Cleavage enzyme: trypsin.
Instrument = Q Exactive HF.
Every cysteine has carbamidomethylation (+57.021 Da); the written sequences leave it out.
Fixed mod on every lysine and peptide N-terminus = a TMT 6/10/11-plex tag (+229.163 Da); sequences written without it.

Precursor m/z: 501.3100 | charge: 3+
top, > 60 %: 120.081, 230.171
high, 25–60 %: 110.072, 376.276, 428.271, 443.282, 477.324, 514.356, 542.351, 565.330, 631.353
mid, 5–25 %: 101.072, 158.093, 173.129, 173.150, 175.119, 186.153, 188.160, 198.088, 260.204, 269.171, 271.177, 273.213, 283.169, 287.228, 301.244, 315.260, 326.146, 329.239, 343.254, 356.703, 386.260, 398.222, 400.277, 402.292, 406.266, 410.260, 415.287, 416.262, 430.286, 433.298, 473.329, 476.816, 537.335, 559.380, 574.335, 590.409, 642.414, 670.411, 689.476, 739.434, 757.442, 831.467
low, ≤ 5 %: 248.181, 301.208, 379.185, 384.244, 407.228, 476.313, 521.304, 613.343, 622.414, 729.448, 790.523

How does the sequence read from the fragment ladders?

Neutral precursor mass: 1500.908 Da, from m/z 501.3100 at charge 3+.

From a start of water plus a proton (19.018), the y ions read from the C-terminal end:
y1 376.276: +357.258 = K(+229.16)
y2 477.324: +101.048 = T
y3 590.409: +113.085 = L/I
y4 689.476: +99.067 = V
y5 790.523: +101.047 = T
Gap from the last y ion to MH+: 711.39 = residues left unassigned

b fragments, read from the N-terminus, starting with one proton (1.007):
b2 428.271: +427.264 = possibly P + T, after taking off the terminal +229.16
b3 565.330: +137.059 = H

From b 565.330, y 790.523 and the neutral mass: 147.07 = F

Result: (427.264 Da)HFTVLTK, incomplete where a mass is shown. L = Leu or Ile.

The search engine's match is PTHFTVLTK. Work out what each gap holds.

The gap of 427.264 is [+229.1629]-PT, calculated 427.263.
The peptide's calculated mass is 1500.907 Da.

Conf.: firm, 99%
Peak labels: 230.171 cleaved tag | 120.081 imm(F) | 110.072 imm(H) | 376.276 y1 | 428.271 b2 | 477.324 y2 | 565.330 b3 | 590.409 y3 | 537.335 a3 | 283.169 b3(2+) | 398.222 b5-18(2+) | 400.277 a2 | 410.260 b2-18 | 689.476 y4 | 356.703 b4(2+) | 407.228 b5(2+) | 790.523 y5